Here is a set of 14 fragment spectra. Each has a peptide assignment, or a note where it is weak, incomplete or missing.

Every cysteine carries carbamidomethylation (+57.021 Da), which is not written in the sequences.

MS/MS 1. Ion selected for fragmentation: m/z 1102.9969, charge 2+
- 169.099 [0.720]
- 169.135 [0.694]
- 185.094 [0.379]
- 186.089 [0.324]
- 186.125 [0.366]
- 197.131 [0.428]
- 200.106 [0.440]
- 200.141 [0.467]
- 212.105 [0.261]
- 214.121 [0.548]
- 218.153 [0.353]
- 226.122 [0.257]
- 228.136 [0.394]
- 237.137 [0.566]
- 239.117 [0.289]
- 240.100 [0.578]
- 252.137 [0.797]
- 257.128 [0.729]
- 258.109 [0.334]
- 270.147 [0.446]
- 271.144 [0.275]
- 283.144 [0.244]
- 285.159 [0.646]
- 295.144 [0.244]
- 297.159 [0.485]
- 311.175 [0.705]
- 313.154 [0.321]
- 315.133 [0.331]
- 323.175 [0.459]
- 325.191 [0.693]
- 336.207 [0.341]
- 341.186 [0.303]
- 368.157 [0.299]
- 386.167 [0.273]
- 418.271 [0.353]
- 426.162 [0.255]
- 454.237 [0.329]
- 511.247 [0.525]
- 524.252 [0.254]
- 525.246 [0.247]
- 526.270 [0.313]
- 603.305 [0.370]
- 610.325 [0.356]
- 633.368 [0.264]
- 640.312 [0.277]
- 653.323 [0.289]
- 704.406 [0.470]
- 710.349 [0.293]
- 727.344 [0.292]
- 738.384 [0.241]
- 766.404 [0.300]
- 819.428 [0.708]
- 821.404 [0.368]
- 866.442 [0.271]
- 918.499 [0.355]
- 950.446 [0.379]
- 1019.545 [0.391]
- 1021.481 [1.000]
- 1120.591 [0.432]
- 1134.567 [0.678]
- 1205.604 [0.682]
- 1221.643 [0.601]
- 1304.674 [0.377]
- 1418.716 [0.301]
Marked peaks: none made
First choice: unidentified

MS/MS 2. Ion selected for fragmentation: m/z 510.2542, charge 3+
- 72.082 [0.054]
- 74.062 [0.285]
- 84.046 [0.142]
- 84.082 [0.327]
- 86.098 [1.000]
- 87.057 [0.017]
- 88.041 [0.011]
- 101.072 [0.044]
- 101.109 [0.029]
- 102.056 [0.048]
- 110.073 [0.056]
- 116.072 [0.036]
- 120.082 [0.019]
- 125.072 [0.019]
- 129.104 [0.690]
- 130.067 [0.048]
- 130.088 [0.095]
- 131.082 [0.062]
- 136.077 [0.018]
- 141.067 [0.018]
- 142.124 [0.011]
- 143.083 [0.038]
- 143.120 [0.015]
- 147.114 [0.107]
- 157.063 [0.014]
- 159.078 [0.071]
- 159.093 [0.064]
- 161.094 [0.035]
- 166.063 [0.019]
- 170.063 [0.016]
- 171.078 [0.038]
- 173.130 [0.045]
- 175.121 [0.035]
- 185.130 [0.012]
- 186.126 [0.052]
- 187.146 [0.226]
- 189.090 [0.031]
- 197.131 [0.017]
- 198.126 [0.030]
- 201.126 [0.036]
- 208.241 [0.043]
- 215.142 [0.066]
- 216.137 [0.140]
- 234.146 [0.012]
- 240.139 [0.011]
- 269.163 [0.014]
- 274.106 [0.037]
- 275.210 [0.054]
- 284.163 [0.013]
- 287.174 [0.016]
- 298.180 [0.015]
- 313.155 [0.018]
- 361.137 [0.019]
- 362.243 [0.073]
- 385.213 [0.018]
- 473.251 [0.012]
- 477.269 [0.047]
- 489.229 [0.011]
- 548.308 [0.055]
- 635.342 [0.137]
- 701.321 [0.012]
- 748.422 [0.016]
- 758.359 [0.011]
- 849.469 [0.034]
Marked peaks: none made
First choice: no reliable match

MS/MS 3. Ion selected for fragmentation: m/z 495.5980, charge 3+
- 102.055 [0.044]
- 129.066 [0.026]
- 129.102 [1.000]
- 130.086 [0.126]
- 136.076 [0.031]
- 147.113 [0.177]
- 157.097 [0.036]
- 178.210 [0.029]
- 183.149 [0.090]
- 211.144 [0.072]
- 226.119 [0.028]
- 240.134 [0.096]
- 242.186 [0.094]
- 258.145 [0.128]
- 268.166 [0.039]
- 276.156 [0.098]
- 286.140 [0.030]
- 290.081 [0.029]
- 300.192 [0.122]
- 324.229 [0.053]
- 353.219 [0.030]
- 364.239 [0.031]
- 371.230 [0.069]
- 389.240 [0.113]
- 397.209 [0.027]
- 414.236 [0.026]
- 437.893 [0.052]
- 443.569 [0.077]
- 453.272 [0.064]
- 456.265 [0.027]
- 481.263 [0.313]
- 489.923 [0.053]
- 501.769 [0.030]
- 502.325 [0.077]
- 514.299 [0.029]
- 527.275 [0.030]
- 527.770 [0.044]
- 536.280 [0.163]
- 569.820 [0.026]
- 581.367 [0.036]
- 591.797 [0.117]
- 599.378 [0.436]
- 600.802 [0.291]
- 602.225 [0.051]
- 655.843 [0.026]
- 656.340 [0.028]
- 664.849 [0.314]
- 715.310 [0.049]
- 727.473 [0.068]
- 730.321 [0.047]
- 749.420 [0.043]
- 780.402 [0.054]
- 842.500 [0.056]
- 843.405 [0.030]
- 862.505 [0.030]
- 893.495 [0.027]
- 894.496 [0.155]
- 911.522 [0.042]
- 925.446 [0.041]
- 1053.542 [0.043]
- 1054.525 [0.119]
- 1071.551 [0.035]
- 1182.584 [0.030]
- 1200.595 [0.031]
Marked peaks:
| m/z | ion |
|---|---|
| 147.113 | y(1)+ |
| 276.156 | y(2)+ |
| 389.240 | y(3)+ |
| 502.325 | y(4)+ |
| 599.378 | y(5)+ |
| 300.192 | y(5)++ |
| 727.473 | y(6)+ |
| 364.239 | y(6)++ |
| 842.500 | y(7)+ |
| 129.102 | y(1)-H2O+ |
| 130.086 | y(1)-NH3+ |
| 258.145 | y(2)-H2O+ |
| 371.230 | y(3)-H2O+ |
| 581.367 | y(5)-H2O+ |
| 911.522 | y(8)-H3PO4+ |
| 456.265 | y(8)-H3PO4++ |
| 489.923 | p-NH3+++ |
| 324.229 | internal PLL |
| 453.272 | internal PLLE |
| 102.055 | imm(E) |
First choice: SFKIS(ph)DKPLLEK
Reliability: strong

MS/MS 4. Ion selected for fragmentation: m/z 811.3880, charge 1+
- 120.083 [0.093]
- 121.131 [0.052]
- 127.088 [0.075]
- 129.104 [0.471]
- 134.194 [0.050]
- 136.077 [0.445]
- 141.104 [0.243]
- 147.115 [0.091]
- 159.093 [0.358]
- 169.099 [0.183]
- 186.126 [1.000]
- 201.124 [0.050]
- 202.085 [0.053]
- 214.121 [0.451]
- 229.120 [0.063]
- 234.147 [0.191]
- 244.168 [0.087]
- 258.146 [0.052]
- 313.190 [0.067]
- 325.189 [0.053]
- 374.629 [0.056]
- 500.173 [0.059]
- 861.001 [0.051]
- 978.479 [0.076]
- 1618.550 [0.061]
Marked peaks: none made
First choice: none found

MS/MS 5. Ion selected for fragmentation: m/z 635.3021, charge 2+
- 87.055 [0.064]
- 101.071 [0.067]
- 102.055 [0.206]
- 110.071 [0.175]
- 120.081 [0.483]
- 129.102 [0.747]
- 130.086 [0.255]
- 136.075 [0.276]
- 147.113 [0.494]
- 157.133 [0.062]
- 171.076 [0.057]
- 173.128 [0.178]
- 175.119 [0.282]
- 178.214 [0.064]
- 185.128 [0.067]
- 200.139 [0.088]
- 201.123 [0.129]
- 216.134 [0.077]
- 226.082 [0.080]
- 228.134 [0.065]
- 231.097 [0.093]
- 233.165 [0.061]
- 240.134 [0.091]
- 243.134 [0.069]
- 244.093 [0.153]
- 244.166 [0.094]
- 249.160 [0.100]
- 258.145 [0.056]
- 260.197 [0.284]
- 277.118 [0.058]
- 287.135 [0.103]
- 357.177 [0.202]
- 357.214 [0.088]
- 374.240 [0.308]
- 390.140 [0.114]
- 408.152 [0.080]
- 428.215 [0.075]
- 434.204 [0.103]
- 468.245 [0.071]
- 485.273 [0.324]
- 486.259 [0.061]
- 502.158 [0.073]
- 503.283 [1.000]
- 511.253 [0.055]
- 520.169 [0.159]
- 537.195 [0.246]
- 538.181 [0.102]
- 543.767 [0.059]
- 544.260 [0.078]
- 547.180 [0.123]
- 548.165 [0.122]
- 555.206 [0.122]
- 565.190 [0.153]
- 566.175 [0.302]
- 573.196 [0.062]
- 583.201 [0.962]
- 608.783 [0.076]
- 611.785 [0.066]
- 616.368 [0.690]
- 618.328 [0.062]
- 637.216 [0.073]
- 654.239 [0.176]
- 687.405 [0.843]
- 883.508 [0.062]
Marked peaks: none made
First choice: none found

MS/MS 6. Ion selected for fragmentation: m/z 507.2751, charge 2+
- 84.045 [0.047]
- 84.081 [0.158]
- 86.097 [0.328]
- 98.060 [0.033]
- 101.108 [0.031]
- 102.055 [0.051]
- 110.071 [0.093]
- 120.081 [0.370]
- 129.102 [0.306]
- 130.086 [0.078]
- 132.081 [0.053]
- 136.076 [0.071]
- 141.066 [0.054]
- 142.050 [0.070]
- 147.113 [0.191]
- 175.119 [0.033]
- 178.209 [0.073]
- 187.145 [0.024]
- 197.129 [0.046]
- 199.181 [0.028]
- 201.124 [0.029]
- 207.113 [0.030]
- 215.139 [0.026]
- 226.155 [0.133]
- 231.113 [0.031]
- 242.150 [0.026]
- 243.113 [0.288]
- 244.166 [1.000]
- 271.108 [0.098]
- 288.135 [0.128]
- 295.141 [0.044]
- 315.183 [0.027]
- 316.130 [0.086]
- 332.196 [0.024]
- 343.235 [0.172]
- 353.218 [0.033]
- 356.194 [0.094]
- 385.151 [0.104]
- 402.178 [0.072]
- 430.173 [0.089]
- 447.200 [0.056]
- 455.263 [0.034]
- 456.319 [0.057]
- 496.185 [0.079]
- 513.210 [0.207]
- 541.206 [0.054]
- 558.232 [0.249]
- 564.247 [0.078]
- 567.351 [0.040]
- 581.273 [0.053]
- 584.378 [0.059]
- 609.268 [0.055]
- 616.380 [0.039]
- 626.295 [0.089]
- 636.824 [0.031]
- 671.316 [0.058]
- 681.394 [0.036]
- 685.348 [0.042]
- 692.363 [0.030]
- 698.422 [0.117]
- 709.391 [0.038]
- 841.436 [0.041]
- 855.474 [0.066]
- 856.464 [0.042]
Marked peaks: none made
First choice: no confident match

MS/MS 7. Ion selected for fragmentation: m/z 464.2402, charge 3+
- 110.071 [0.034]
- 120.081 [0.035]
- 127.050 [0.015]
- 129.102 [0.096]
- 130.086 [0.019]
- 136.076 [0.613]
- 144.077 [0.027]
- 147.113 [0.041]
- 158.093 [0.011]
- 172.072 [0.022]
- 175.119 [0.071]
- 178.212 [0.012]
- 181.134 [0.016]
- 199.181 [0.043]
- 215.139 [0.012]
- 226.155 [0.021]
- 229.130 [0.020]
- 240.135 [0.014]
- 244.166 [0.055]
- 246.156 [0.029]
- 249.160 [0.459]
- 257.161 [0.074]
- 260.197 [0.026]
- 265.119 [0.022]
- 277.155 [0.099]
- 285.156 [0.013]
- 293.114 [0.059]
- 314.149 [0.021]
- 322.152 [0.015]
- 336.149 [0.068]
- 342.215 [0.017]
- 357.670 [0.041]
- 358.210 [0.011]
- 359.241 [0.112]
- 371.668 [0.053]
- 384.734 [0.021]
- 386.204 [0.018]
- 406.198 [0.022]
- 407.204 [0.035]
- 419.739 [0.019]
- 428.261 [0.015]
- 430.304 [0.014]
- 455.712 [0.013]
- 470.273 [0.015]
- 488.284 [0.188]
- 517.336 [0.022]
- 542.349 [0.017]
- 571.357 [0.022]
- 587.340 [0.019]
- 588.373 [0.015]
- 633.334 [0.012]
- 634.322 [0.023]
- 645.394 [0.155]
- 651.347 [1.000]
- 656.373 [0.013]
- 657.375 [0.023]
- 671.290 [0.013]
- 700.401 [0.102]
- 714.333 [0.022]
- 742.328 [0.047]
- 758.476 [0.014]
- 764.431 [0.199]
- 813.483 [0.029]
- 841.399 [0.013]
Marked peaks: none made
First choice: unassigned

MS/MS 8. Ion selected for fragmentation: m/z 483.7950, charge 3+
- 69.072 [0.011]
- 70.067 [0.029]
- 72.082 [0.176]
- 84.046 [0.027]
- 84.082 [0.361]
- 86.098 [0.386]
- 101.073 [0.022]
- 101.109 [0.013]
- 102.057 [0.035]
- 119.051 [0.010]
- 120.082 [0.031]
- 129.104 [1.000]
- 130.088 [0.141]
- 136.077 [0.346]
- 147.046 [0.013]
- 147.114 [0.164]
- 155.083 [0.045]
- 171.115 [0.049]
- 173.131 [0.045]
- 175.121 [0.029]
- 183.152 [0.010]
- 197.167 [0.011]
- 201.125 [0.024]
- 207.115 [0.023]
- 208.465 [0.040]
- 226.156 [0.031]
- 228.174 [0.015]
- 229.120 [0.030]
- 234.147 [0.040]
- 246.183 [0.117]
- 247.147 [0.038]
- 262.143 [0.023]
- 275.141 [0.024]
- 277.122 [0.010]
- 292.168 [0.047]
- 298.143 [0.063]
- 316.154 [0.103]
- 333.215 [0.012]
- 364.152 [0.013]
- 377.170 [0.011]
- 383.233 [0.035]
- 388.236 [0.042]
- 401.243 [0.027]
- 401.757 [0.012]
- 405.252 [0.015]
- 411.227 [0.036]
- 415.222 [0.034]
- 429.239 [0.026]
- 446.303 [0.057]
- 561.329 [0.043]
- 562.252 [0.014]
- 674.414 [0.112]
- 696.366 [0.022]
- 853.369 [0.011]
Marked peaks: none made
First choice: unassigned

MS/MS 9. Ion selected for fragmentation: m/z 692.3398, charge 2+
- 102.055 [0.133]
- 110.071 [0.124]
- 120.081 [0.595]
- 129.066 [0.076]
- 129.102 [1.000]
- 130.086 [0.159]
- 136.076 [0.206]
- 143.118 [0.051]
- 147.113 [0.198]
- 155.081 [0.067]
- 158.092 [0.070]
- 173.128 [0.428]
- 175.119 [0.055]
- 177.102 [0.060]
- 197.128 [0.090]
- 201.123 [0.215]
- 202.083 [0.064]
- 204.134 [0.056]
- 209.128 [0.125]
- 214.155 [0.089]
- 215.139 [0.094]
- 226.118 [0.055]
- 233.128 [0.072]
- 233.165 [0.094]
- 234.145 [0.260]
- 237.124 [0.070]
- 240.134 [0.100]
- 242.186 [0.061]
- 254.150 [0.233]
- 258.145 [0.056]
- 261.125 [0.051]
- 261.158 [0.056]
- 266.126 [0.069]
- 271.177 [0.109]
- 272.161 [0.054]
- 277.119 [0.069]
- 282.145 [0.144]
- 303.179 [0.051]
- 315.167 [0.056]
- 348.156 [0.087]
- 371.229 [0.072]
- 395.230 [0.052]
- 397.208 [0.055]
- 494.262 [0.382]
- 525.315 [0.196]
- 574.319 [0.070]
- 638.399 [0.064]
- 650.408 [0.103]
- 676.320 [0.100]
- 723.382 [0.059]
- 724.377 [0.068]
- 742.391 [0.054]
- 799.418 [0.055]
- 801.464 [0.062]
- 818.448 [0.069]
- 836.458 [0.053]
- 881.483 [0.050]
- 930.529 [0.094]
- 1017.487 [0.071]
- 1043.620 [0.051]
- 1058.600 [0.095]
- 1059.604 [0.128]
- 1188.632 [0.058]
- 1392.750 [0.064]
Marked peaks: none made
First choice: not identified

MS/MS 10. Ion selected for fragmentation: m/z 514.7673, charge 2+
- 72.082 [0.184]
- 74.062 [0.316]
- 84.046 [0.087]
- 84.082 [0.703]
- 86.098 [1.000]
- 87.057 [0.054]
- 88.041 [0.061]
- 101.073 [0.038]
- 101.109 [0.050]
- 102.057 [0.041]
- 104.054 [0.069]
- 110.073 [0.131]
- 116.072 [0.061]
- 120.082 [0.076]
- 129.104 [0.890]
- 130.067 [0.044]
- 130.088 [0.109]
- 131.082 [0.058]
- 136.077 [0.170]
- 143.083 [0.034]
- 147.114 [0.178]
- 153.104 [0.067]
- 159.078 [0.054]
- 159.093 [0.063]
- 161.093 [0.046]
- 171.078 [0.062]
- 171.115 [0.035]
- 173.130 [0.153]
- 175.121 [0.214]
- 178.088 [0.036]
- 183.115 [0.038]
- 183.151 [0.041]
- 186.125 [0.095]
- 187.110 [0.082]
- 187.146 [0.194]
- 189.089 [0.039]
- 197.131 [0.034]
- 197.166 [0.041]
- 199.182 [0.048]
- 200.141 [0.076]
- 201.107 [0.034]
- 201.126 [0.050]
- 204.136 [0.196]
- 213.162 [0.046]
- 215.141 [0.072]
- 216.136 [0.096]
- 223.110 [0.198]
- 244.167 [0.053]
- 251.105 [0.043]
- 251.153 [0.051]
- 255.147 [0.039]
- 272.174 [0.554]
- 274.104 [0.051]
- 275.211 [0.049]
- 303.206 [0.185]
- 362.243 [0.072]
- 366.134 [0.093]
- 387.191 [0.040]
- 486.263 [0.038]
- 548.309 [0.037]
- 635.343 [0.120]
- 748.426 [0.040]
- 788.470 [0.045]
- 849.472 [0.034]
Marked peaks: none made
First choice: no peptide assigned

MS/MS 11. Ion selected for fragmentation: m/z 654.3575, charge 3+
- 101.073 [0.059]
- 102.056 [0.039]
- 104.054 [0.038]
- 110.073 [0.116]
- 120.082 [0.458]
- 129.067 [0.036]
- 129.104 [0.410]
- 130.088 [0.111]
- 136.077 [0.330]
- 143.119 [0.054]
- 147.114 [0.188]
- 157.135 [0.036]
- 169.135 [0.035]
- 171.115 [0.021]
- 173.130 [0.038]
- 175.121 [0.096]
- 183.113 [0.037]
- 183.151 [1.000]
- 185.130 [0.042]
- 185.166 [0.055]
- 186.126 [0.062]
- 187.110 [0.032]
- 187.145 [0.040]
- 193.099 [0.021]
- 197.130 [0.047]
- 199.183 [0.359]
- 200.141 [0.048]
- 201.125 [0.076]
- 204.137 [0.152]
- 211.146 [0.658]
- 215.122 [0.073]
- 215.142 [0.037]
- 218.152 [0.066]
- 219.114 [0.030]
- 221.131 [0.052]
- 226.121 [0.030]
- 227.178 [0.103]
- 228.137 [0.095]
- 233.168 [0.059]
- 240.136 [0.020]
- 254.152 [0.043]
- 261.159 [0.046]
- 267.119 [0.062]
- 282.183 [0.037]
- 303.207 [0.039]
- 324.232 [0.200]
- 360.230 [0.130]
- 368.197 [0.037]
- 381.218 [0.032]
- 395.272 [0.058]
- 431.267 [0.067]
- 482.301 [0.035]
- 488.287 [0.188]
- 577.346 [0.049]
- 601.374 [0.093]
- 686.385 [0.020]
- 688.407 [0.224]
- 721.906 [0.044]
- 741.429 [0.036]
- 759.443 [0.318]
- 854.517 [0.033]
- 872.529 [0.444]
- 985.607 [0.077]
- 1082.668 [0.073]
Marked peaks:
| m/z | ion |
|---|---|
| 147.114 | y(1)+ |
| 204.137 | y(2)+ |
| 303.207 | y(3)+ |
| 360.230 | y(4)+ |
| 431.267 | y(5)+ |
| 488.287 | y(6)+ |
| 601.374 | y(7)+ |
| 688.407 | y(8)+ |
| 759.443 | y(9)+ |
| 872.529 | y(10)+ |
| 985.607 | y(11)+ |
| 1082.668 | y(12)+ |
| 129.104 | y(1)-H2O+ |
| 130.088 | y(1)-NH3+ |
| 186.126 | y(2)-H2O+ |
| 187.110 | y(2)-NH3+ |
| 741.429 | y(9)-H2O+ |
| 854.517 | y(10)-H2O+ |
| 197.130 | b(2)-H3PO4+ |
| 228.137 | internal AGV |
| 324.232 | internal LIP |
| 395.272 | internal PIIA |
| 482.301 | internal PIIAS |
First choice: IT(ph)NDKLIPIIASLGAGVGK at M+1
Reliability: weak
Lower-ranked matches: IT(ph)N(deam)DKLIPIIASLGAGVGK - weak
The 1 Da shift has two readings: isotope or deamidation.

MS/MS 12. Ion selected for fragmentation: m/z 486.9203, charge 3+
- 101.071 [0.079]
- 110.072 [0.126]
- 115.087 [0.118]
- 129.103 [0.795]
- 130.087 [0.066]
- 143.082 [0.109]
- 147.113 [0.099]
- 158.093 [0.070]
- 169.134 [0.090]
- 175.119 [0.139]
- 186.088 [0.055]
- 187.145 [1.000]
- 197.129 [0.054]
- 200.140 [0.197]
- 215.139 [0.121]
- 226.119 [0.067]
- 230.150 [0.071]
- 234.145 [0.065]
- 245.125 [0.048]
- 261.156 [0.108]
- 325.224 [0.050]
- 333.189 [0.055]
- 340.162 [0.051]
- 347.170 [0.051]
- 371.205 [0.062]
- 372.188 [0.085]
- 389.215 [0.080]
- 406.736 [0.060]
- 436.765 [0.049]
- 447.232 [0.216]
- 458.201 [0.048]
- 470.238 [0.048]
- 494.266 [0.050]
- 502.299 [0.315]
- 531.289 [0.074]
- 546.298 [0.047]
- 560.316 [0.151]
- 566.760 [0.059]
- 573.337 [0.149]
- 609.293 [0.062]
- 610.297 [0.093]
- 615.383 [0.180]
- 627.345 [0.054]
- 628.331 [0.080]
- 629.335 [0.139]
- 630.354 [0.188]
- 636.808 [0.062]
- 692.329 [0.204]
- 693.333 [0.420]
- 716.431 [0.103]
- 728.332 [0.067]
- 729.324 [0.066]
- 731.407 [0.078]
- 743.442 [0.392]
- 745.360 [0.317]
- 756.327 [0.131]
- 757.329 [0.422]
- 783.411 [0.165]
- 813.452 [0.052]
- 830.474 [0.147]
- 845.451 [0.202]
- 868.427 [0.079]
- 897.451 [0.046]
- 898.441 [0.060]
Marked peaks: none made
First choice: not identified

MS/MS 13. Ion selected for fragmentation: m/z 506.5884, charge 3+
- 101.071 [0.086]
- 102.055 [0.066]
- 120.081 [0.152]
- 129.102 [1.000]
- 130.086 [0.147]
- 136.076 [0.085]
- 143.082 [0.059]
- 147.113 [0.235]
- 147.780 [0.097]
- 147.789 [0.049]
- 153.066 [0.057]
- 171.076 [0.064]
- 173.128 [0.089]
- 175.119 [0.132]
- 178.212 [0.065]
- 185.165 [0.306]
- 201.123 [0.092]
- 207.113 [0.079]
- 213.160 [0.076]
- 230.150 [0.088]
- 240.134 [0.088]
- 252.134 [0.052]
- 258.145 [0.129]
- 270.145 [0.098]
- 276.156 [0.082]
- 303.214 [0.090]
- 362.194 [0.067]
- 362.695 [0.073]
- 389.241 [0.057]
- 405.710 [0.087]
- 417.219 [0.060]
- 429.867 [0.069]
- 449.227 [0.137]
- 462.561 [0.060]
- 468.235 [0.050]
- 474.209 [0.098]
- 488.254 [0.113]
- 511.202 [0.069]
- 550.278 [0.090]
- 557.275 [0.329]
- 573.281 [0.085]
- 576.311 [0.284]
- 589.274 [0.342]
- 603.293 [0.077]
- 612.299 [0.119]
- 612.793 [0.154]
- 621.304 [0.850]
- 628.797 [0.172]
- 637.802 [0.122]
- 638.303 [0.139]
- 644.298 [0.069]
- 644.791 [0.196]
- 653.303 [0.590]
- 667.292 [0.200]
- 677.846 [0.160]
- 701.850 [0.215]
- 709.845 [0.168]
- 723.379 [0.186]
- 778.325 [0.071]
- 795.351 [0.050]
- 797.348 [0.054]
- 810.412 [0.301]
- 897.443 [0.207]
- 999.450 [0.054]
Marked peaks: none made
First choice: unassigned

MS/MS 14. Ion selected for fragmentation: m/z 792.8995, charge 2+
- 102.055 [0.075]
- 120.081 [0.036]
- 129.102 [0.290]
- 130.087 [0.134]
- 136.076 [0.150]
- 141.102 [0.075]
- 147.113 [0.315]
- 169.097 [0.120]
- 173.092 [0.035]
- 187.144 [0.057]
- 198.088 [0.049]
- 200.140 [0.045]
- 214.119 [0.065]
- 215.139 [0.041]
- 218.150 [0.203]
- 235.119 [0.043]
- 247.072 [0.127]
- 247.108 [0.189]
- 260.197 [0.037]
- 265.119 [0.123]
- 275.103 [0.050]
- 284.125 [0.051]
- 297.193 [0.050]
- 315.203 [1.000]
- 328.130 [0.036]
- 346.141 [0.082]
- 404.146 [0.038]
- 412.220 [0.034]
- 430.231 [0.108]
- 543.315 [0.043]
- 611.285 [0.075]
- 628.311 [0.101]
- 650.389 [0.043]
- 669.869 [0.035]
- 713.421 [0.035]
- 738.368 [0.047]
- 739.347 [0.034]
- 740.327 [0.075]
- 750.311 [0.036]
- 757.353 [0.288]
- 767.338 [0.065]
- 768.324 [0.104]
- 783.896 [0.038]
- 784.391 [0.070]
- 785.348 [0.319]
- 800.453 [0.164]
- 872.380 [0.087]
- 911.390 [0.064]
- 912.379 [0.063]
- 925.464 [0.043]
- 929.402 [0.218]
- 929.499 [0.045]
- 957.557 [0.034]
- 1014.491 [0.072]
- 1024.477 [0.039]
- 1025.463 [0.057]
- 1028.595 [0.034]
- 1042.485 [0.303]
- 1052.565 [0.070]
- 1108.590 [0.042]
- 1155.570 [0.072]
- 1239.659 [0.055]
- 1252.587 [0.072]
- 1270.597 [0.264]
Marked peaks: none made
First choice: unassigned

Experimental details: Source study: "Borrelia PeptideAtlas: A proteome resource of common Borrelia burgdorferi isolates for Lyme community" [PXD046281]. organism=Borreliella burgdorferi. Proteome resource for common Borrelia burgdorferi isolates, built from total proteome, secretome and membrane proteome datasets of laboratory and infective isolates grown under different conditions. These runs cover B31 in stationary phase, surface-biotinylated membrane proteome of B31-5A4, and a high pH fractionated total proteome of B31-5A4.